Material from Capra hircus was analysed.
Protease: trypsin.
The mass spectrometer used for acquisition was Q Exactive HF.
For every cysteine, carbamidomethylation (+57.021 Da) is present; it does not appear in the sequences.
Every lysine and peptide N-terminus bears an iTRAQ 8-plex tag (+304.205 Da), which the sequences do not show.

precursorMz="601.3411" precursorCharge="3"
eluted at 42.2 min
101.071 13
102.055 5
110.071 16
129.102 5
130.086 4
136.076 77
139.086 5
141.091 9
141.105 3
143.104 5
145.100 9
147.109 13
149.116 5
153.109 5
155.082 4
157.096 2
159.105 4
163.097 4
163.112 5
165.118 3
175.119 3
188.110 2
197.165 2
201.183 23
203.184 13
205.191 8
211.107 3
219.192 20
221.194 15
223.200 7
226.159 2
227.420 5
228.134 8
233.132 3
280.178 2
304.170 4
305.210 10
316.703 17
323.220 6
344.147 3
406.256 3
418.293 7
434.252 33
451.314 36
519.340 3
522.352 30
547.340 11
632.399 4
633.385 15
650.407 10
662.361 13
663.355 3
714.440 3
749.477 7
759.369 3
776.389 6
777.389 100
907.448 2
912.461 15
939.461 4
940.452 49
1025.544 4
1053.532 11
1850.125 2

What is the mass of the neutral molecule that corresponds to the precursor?
That works out to 1801.001 Da: (m/z − 1.00728) × 3.

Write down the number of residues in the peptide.
Length: 10 residues.

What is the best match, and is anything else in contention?
EIDDYIVQAK
Match confidence: 0.99

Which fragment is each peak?
451.314	y1
226.159	y1^2+
522.352	y2
650.407	y3
749.477	y4
434.252	b1
547.340	b2
662.361	b3
777.389	b4
940.452	b5
1053.532	b6
632.399	y3-18
633.385	y3-17
759.369	b4-18
406.256	a1
519.340	a2
912.461	a5
1025.544	a6
228.134	VQ internal
101.071	Q immonium
102.055	E immonium
136.076	Y immonium
305.210	cleaved tag

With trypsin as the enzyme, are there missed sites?
No site was missed.

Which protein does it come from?
Receptor expression-enhancing protein (REEP3, A0A452ER69), residues 102 to 111.